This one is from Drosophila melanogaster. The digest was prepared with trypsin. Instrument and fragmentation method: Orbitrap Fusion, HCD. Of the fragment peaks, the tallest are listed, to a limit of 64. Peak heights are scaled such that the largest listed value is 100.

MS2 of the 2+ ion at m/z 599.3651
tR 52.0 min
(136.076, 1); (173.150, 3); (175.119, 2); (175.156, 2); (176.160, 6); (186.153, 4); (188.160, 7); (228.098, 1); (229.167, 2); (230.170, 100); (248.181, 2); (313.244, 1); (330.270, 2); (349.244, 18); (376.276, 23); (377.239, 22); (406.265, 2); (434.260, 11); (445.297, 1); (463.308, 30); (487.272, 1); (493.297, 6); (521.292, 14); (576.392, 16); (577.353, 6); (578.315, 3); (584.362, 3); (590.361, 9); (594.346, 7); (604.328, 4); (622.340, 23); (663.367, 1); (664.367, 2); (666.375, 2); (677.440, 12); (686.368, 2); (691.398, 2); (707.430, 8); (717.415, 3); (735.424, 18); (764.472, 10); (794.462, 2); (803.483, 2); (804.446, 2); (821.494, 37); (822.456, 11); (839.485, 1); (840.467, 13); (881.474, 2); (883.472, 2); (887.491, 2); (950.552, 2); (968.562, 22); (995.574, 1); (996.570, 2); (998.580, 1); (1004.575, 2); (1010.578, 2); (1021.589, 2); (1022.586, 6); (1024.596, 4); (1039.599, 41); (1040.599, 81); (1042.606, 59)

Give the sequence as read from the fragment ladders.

From precursor m/z 599.3651 and charge 2+, the neutral mass comes to 1196.716 Da.

The y ladder begins at 19.018 (water plus a proton) and is read from the C-terminus:
y1 376.276: +357.258 = K(+229.16)
y2 463.308: +87.032 = S
y3 576.392: +113.084 = L/I
y4 677.440: +101.048 = T
y5 764.472: +87.032 = S
y6 821.494: +57.022 = G
Spacing between the final y ion and MH+: 376.23 = F with the terminal +229.16

In the b series, reading runs from the N-terminus and begins at a proton (1.007):
b1 377.239: +376.232 = F with the terminal +229.16
b2 434.260: +57.021 = G
b3 521.292: +87.032 = S
b4 622.340: +101.048 = T
b5 735.424: +113.084 = L/I
b6 822.456: +87.032 = S
Step from the last b ion to MH+ less water: 357.26 = K(+229.16)

Assigned peptide (tmt)-FGSTLSK(tmt), theoretical mass 1196.717 Da. Telling L from I takes more than these masses.

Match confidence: 0.99
Matched peaks:
230.170  tag ion
821.494  y6
463.308  y2
622.340  b4
376.276  y1
377.239  b1
349.244  a1
735.424  b5
576.392  y3
521.292  b3
677.440  y4
434.260  b2
822.456  b6
764.472  y5
590.361  precursor-18^2
707.430  a5
594.346  a4
493.297  a3
604.328  b4-18
717.415  b5-18
794.462  a6
803.483  y6-18
804.446  b6-18
406.265  a2
445.297  y2-18